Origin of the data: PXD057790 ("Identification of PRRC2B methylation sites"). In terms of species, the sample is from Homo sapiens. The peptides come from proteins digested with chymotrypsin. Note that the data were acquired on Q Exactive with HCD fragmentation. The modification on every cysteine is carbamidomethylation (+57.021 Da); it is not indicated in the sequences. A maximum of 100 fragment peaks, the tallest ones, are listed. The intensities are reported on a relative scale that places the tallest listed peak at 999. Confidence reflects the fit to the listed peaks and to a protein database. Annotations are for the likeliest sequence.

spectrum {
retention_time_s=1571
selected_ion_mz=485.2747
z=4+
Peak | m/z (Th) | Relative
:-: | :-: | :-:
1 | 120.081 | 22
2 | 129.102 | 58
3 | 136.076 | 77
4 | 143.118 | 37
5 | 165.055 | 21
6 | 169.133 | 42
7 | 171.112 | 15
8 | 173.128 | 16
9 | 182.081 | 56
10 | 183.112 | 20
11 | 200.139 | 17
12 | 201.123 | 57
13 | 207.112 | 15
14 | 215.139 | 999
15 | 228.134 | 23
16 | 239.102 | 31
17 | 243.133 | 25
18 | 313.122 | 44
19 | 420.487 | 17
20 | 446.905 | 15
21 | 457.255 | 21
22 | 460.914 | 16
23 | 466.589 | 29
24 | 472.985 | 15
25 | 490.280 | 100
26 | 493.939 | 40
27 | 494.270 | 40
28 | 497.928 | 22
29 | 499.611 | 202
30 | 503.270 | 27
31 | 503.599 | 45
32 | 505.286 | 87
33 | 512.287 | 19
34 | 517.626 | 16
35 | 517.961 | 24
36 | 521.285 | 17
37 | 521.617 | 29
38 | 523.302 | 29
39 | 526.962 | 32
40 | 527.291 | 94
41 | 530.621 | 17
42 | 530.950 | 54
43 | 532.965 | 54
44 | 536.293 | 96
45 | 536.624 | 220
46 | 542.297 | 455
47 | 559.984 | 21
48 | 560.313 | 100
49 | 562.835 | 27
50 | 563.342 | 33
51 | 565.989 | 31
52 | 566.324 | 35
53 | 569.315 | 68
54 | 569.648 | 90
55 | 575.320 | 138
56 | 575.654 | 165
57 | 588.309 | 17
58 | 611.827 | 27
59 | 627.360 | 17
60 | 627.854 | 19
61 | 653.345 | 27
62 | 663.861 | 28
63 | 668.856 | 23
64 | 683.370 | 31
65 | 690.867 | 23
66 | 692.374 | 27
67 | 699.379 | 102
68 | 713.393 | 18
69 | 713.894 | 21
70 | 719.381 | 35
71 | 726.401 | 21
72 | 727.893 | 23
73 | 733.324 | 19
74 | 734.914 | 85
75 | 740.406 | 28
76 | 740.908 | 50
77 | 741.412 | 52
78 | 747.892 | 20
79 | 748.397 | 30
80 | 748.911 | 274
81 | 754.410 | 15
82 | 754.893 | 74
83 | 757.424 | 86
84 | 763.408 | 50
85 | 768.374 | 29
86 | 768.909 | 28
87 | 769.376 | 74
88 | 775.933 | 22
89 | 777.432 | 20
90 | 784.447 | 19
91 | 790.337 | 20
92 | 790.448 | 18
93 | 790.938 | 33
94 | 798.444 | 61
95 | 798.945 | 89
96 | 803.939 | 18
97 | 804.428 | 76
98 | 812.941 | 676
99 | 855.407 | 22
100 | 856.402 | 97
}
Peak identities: 215.139 [y2 +PV], 565.989 [y14 3+], 243.133 [b2 +LE], 663.861 [b10 2+], 699.379 [b11 2+ +A], 466.589 [b11 3+], 748.911 [b12 2+ +V], 499.611 [b12 3+], 812.941 [b13 2+ +Q], 542.297 [b13 3+], 575.320 [b14 3+ +V], 490.280 [y9-H2O 2+], 690.867 [b11-NH3 2+], 740.406 [b12-NH3 2+], 803.939 [b13-H2O 2+], 804.428 [b13-NH3 2+], 143.118 [int(AV-CO)], 171.112 [int(AV)], 200.139 [int(VQ-CO)], 228.134 [int(VQ)], 566.324 [y14 3+ isotope], 575.654 [b14 3+ isotope], 740.908 [b12-NH3 2+ isotope], 741.412 [b12-NH3 2+ 2nd isotope]
Top candidate: LEEERRKKEQAVQVPV
Assignment confidence: high, 90%
Formula: C83H144N26O27 | Theoretical neutral mass: 1937.0694 Da | Matched intensity: 54% | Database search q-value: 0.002 | Protein: Protein PRRC2B (PRRC2B, Q5JSZ5) | Position in protein: 1574-1589 | Peptide ends: one end was not made by the enzyme | Order not shown by the fragments: L1-E2, E3-Q10, P15-V16